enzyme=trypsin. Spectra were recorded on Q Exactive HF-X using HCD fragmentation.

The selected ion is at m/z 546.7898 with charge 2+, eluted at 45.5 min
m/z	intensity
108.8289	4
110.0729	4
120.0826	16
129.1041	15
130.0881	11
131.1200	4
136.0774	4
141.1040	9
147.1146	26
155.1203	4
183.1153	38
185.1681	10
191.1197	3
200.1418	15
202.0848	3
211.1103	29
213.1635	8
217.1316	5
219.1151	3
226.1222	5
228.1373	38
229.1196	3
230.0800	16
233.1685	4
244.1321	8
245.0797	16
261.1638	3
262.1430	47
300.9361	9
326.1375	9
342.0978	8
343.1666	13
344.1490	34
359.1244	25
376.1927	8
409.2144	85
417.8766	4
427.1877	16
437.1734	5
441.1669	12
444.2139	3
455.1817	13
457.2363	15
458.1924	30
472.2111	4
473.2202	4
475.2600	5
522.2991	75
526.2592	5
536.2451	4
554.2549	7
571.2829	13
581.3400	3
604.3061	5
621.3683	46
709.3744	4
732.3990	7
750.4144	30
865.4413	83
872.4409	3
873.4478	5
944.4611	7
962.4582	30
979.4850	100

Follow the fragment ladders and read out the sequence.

A neutral mass of 1091.565 Da follows from the precursor at m/z 546.7898 with charge 2+.

Reading the y ions from the C-terminus, with water plus a proton (19.018) as the start:
y1 147.1146: +128.0968 = K
y2 262.1430: +115.0284 = D
y3 409.2144: +147.0714 = F
y4 522.2991: +113.0847 = L/I
y5 621.3683: +99.0692 = V
y6 750.4144: +129.0461 = E
y7 865.4413: +115.0269 = D
y8 979.4850: +114.0437 = N
Interval from the last y ion to the full peptide (MH+): 113.09 = L/I

The b ions, taken from the N-terminus, build up from a proton (1.007):
b2 228.1373: +227.1300 = possibly A + R, or L/I + N, or Q + V
b3 343.1666: +115.0293 = D
b4 472.2111: +129.0445 = E
b5 571.2829: +99.0718 = V

Peptide: INDEVLFDK | calculated mass: 1091.550 Da. The masses do not tell L from I, so that choice is not read from the ladders.

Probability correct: 0.99
Peak labels: 120.0826 Imm-F, 129.1041 y1-18, 130.0881 y1-17, 147.1146 y1, 185.1681 int VL-28, 200.1418 a2, 202.0848 int ND-28, 211.1103 b2-17, 213.1635 int VL, 228.1373 b2, 229.1196 int EV, 230.0800 int ND, 233.1685 int LF-28, 244.1321 y2-18, 245.0797 int DE, 261.1638 int LF, 262.1430 y2, 326.1375 b3-17, 343.1666 b3, 344.1490 int DEV, 359.1244 int NDE, 376.1927 int LFD, 409.2144 y3, 444.2139 a4, 455.1817 b4-17, 457.2363 int DEVL, 458.1924 int NDEV, 472.2111 b4, 475.2600 int VLFD, 522.2991 y4, 554.2549 b5-17, 571.2829 b5, 621.3683 y5, 732.3990 y6-18, 750.4144 y6, 865.4413 y7, 962.4582 y8-17, 979.4850 y8